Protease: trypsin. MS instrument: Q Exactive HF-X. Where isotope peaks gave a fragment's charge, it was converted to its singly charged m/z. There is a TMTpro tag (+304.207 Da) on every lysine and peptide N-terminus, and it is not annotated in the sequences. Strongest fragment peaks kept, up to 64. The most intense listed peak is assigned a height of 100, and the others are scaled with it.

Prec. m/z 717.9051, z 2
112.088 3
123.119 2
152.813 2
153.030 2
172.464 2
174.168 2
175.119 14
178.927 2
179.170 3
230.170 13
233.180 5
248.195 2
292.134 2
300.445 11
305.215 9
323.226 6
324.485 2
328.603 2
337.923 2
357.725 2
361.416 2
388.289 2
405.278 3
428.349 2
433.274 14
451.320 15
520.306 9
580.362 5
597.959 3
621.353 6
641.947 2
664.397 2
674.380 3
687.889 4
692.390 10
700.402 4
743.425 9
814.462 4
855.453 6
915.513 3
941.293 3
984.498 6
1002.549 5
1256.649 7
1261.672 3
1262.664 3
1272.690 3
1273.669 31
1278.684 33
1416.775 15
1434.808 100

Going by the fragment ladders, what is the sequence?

The neutral mass is 1433.796 Da for the 2+ precursor at m/z 717.9051.

With water plus a proton (19.018) as the starting point, the y ladder from the C-terminus reads:
y1 451.320: +432.302 = K(+304.21)
y2 580.362: +129.042 = E
y3 743.425: +163.063 = Y
y4 814.462: +71.037 = A
y5 915.513: +101.051 = T
y6 1002.549: +87.036 = S
Between the last y ion and the whole peptide (MH+): 432.25 = Q with the terminal +304.21

b series, read from the N-terminus, starting from a proton (1.007):
b1 433.274: +432.267 = Q with the terminal +304.21
b2 520.306: +87.032 = S
b3 621.353: +101.047 = T
b4 692.390: +71.037 = A
b5 855.453: +163.063 = Y
b6 984.498: +129.045 = E
Last b -> MH+ - H2O (whole peptide): 432.29 = K(+304.21)

The peptide QSTAYEK is the match, with a theoretical mass of 1433.801 Da.

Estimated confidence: 0.99
Peak annotations:
tag ion	305.215
a1	405.278
b1	433.274
y1	451.320
b2	520.306
y2	580.362
b3	621.353
a4	664.397
b4-18	674.380
b4	692.390
y3	743.425
y4	814.462
b5	855.453
y5	915.513
b6	984.498
y6	1002.549
prec	1434.808